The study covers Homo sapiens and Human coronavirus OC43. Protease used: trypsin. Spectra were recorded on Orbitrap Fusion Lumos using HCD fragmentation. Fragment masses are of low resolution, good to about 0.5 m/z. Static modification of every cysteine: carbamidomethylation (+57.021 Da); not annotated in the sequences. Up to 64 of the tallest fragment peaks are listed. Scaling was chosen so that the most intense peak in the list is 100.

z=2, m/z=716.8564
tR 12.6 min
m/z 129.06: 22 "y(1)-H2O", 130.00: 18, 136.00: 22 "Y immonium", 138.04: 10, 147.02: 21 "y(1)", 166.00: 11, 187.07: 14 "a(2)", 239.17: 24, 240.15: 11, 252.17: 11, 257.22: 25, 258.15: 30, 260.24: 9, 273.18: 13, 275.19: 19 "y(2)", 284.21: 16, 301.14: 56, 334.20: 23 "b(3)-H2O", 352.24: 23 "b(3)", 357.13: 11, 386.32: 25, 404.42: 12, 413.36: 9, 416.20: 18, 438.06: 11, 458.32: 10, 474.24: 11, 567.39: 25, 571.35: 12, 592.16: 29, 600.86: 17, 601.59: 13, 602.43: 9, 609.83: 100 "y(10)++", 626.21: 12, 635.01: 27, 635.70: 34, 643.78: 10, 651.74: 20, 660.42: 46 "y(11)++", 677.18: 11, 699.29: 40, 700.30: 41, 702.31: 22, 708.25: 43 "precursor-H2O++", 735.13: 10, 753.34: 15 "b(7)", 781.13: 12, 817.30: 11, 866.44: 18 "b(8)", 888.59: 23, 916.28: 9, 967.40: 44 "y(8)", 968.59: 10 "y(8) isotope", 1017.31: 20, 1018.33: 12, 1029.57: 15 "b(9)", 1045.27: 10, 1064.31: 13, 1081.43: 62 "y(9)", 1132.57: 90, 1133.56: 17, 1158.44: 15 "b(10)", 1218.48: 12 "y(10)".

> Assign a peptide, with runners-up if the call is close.
ITHNGETLYEQK
How sure: very high, 99%
Lower-ranked matches: -

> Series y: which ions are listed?
y1, y2, y8, y9, y10 and y11.

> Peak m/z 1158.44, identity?
The peak at m/z 1158.44 is b(10): the first 10 residues (ITHNGETLYE), charge 1+.

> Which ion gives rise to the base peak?
That peak, m/z 609.83, is y(10)++: the last 10 residues (HNGETLYEQK), charge 2+.

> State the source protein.
Zinc finger protein 121 (ZNF121, P58317, Homo sapiens), residues 108 to 119.